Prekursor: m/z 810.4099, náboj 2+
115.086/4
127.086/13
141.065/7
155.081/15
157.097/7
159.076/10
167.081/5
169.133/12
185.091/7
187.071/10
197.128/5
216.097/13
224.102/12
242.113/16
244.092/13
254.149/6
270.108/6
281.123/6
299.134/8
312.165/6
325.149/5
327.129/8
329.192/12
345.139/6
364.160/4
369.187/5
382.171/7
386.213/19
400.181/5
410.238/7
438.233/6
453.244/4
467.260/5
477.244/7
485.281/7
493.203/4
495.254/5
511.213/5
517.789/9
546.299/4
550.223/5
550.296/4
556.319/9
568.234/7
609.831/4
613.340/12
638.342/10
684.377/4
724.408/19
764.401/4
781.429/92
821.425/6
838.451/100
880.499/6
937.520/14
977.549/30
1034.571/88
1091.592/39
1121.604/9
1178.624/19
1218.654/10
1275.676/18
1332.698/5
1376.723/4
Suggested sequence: GETGPSGPVGPAGAVGPRG, 99%
Modified residues: none
Elemental formula: C68H110N22O24
Cleavages seen: 15 of 18
Taxon: Homo sapiens
Neutral mass: 1618.805 Da
Peak assignments: {"127.086": "int(GP-CO)", "155.081": "int(GP)", "157.097": "int(VG)", "159.076": "a2", "167.081": "int(PS-H2O)", "169.133": "int(PV-CO)", "185.091": "int(PS)", "187.071": "b2", "197.128": "int(PV)", "224.102": "int(GPS-H2O)", "242.113": "int(GPS)", "254.149": "int(GPV)", "270.108": "b3-H2O", "299.134": "int(GPSG)", "312.165": "y3-NH3", "327.129": "b4-H2O", "329.192": "y3", "345.139": "b4", "369.187": "y4-NH3", "386.213": "y4", "438.233": "int(PSGPV)", "453.244": "int(PAGAVG)", "485.281": "y5", "495.254": "int(PSGPVG)", "511.213": "b6-H2O", "517.789": "y12++", "546.299": "y13++", "556.319": "y6", "568.234": "b7-H2O", "613.340": "y7", "638.342": "y15++", "684.377": "y8", "764.401": "y9-NH3", "781.429": "y9", "821.425": "y10-NH3", "838.451": "y10", "937.520": "y11", "1034.571": "y12", "1091.592": "y13", "1178.624": "y14", "1275.676": "y15", "1332.698": "y16"}

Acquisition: Taxonomy: Homo sapiens. The sample: clinical group: histologically normal; time: adult; material: lung; extract: SDS-PAGE gel protein fractionation; method: gel fractionation, LTQ Orbitrap Velos; fraction: 01. Fragmentation mode: HCD.